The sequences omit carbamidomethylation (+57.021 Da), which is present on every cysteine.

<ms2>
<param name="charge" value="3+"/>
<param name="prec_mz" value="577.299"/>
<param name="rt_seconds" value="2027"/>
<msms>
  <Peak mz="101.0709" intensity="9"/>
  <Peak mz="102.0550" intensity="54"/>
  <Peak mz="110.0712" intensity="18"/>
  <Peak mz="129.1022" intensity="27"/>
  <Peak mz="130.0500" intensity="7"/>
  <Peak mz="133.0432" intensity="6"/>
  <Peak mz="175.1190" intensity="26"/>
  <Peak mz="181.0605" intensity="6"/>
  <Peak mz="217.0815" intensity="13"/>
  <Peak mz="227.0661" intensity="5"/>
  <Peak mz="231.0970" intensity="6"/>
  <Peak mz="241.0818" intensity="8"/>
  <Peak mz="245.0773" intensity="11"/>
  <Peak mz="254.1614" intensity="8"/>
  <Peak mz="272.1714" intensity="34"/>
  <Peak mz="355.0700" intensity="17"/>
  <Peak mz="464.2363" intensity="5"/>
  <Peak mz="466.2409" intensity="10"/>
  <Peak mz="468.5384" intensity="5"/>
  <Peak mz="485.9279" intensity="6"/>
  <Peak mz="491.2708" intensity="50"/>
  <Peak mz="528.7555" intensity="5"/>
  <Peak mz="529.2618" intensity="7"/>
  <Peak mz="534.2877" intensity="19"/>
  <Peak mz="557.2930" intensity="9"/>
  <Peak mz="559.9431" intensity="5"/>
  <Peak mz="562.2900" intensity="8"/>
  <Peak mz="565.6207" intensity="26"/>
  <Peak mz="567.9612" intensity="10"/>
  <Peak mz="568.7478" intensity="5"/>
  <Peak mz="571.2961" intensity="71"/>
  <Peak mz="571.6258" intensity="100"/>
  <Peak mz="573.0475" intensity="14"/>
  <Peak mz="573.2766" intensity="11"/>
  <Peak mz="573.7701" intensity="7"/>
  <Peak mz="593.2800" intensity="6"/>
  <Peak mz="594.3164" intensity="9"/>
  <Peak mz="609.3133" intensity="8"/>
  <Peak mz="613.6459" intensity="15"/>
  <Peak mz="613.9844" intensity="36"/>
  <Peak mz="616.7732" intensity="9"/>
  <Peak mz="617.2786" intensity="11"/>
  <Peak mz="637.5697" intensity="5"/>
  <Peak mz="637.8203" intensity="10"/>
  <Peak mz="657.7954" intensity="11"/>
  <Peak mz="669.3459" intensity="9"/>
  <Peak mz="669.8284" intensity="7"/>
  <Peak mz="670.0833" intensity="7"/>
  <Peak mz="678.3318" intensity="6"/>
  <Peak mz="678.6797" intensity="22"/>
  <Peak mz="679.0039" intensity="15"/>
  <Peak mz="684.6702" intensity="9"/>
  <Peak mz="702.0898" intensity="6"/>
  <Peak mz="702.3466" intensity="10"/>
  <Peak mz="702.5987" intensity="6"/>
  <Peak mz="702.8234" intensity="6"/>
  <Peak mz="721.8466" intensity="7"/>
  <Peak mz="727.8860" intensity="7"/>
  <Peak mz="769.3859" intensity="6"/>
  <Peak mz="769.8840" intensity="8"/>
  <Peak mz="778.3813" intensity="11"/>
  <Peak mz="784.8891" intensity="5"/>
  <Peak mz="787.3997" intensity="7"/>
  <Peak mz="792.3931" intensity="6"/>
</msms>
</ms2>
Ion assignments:
175.1190: y(1) +R
594.3164: y(9)^2+
491.2708: y(11)^3+ +QR
534.2877: y(12)^3+ +E
464.2363: b(7)^2+
528.7555: b(8)^2+ +E
593.2800: b(9)^2+ +E
657.7954: b(10)^2+ +E
721.8466: b(11)^2+ +K
778.3813: b(12)^2+ +L
727.8860: y(11)-NH3^2+
241.0818: b(2)-H2O
769.3859: b(12)-H2O^2+
769.8840: b(12)-NH3^2+
102.0550: a(1)
231.0970: a(2)
571.2961: p-H2O^3+
571.6258: p-NH3^3+
101.0709: imm. Q
Interpretation: EEQRVREEEEKLR, 0.99
Mods: none
Calculated monoisotopic mass: 1728.8755 Da
Matched intensity: 46%
Cleavages seen: 9 of 12
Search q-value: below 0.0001
Measured neutral mass: 1728.875 Da
Order not shown by the fragments: Q3-R4, V5-E7

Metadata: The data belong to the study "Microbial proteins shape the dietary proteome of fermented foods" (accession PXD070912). Protein digestion was performed with trypsin. Acquired on Orbitrap Exploris 480 with HCD.